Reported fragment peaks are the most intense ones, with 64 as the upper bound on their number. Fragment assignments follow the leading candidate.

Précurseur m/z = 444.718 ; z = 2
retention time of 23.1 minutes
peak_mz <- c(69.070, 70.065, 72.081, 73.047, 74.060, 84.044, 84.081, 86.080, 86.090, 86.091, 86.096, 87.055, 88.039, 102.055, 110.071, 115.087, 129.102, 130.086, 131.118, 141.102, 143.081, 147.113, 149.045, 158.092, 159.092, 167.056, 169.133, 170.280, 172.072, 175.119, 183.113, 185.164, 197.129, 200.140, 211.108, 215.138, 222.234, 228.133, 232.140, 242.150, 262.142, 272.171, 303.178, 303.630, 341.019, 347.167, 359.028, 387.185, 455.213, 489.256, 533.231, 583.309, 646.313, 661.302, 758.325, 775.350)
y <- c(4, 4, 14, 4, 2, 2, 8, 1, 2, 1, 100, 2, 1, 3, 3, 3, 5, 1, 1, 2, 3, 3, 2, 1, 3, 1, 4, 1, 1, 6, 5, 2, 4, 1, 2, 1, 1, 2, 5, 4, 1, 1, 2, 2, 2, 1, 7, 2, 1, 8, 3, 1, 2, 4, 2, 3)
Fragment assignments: y1 (175.119), y2 (303.178), y3 (489.256), y5 (661.302), y6 (775.350), b2 (228.133), y1-NH3 (158.092), y6-NH3 (758.325), b2-NH3 (211.108), a2 (200.140), internal NG (172.072), Q-NH3 immonium (84.044), L/I immonium (86.096), N immonium (87.055), D immonium (88.039), W immonium (159.092)
Possible identities:
* INGDWQR | 0.98
Modifications: none; Calculated mass: 887.4250 Da; Explained intensity: 54%; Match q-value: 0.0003; From protein: Leucine-rich PPR motif-containing protein, mitochondrial (LRPPRC, P42704); Organism: Homo sapiens; Observed mass: 887.421 Da; Order not fixed by the main ion series: G3-D4

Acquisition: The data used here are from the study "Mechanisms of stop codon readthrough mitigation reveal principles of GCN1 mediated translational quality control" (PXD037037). The study's record names Caenorhabditis elegans and Homo sapiens. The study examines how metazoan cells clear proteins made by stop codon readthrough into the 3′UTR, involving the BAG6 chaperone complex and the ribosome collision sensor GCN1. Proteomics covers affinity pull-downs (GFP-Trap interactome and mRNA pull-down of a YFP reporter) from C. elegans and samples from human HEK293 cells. Enzymatic digestion was performed using trypsin. Acquisition: HCD on Q Exactive HF.